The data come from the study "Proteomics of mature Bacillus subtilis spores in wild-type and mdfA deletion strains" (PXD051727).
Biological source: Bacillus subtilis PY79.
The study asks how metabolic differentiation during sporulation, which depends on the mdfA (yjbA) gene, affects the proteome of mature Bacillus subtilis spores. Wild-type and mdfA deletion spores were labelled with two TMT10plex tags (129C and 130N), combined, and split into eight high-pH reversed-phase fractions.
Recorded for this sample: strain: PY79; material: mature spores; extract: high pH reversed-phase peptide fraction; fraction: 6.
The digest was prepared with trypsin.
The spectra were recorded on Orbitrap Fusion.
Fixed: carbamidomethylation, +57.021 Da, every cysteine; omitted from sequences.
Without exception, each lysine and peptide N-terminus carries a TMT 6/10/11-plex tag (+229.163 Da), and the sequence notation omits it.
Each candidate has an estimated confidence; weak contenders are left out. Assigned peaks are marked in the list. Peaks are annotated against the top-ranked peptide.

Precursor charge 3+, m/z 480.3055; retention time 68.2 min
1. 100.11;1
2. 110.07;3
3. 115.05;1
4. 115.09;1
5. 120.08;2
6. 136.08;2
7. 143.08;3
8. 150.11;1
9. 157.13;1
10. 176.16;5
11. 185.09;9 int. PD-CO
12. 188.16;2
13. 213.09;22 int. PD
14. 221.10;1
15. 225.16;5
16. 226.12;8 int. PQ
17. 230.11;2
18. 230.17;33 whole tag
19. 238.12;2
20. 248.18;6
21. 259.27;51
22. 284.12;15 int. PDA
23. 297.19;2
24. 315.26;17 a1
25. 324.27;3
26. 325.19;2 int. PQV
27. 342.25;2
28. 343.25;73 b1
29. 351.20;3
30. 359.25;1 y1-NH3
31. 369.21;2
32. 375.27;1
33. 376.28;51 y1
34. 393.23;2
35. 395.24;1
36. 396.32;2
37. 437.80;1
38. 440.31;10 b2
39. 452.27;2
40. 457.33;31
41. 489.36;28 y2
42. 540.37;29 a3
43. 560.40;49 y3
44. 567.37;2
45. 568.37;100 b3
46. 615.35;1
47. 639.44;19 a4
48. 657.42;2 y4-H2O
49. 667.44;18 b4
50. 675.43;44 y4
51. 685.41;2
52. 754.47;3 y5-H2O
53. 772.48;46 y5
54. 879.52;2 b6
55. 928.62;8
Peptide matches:
#1 LPQVPDALK, probability 99%
Modified residues: only the fixed ones; Chemical formula: C61[13C]8H117N13[15N]2O17; Precursor mass error: -1.0 ppm; Intensity explained: 79%; Bonds covered: 8 of 8; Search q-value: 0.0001; Source protein: Uncharacterized protein YfhD (yfhD, O31572); Residues: 17-25; Protein's organism: Bacillus subtilis; Neutral mass: 1437.895 Da; Stretches of unproven order: none